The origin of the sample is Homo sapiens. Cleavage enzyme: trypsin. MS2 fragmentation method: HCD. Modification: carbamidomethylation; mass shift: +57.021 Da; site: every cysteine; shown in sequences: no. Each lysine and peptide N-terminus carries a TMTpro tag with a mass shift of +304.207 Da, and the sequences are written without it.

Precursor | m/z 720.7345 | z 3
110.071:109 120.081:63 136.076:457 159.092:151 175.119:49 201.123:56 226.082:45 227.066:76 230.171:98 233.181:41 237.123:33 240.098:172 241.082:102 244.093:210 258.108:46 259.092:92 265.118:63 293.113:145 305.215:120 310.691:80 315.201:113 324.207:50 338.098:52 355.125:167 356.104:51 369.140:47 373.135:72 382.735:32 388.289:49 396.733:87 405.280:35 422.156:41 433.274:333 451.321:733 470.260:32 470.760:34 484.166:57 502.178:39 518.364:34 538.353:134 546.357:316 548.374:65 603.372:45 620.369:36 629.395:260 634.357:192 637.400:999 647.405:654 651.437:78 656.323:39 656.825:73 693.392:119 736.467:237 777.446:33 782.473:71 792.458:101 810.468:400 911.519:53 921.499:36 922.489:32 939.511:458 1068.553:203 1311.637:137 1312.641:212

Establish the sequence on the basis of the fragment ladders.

With m/z 720.7345 and charge 3+, the precursor has a neutral mass of 2159.182 Da.

y series, C-terminal end first, starting from the mass of water plus a proton (19.018):
y1 451.321: +432.303 = K(+304.21)
y2 637.400: +186.079 = W
y3 736.467: +99.067 = V
Delta mass, final y ion to intact peptide (MH+): 1423.72 = an unassigned stretch

b ladder, starting at 1.007 for a proton, read from the N-terminus:
b1 433.274: +432.267 = Q with the terminal +304.21
b2 546.357: +113.083 = L/I
b3 647.405: +101.048 = T
b4 810.468: +163.063 = Y
b5 939.511: +129.043 = E
b6 1068.553: +129.042 = E
b8 1311.637: +243.084 = a mass that would fit D + Q, or E + N, or G + W

Between the cleavages of b 1311.637 and y 736.467, by the precursor mass: 113.09 = L/I

The steps fix QLTYEE<gap 243.084>LVWK, where a mass stands for residues that they leave open. L is written for L/I.

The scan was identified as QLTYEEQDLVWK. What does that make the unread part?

Gap 243.084 -> QD (243.086)
Whole peptide: calculated 2159.176 Da, measured 2159.182.

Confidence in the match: 99%
Assigned peaks:
| m/z | ion |
|---|---|
| 136.076 | immonium Y |
| 159.092 | immonium W |
| 237.123 | TY-28 internal |
| 240.098 | EQ-18 internal |
| 241.082 | EE-18 internal |
| 244.093 | QD internal |
| 258.108 | EQ internal |
| 259.092 | EE internal |
| 265.118 | TY internal |
| 293.113 | YE internal |
| 305.215 | tag ion |
| 310.691 | y2-17^2 |
| 355.125 | EQD-18 internal |
| 373.135 | EQD internal |
| 405.280 | a1 |
| 422.156 | YEE internal |
| 433.274 | b1 |
| 451.321 | y1 |
| 502.178 | EEQD internal |
| 518.364 | a2 |
| 546.357 | b2 |
| 620.369 | y2-17 |
| 629.395 | b3-18 |
| 637.400 | y2 |
| 647.405 | b3 |
| 736.467 | y3 |
| 782.473 | a4 |
| 792.458 | b4-18 |
| 810.468 | b4 |
| 911.519 | a5 |
| 921.499 | b5-18 |
| 922.489 | b5-17 |
| 939.511 | b5 |
| 1068.553 | b6 |
| 1311.637 | b8 |
| 1312.641 | b8 isotope |